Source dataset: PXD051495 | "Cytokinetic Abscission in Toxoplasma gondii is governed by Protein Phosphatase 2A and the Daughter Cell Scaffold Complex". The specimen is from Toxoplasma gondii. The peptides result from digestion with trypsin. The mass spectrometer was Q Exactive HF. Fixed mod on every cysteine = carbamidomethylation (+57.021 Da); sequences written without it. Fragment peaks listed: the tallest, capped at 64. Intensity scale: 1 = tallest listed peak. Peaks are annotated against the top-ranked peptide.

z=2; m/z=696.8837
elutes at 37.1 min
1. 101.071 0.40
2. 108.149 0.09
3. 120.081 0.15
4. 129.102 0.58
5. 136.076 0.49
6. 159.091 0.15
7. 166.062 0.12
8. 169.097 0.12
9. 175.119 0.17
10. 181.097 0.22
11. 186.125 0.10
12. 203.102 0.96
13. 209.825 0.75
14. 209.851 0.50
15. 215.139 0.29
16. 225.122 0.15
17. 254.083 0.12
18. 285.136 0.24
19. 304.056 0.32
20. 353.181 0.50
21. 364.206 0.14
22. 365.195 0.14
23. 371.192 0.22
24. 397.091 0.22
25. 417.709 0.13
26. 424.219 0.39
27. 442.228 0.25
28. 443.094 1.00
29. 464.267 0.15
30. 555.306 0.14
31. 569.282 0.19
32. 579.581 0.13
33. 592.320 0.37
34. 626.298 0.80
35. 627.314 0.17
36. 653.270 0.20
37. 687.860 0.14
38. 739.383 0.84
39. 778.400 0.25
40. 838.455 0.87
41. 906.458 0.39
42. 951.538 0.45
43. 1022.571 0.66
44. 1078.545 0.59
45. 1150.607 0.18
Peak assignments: 175.119: y1 +R | 569.282: y4 +HQE | 626.298: y5 +G | 739.383: y6 +L | 838.455: y7 +V | 951.538: y8 +L | 1022.571: y9 +A | 371.192: b3 +ELQ | 442.228: b4 +A | 555.306: b5 +L | 225.122: b2-H2O | 353.181: b3-H2O | 424.219: b4-H2O | 215.139: a2 | 101.071: immonium Q
Sequence: ELQALVLGHQER
Reliability: 0.99
Intensity explained: 41%; Backbone bonds with an ion: 7 of 11; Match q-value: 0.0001; Protein match: Tryptophan--tRNA ligase, cytoplasmic (TGME49_288360, A0A125YPR4); Residues: 653-664; Measured neutral mass: 1391.753 Da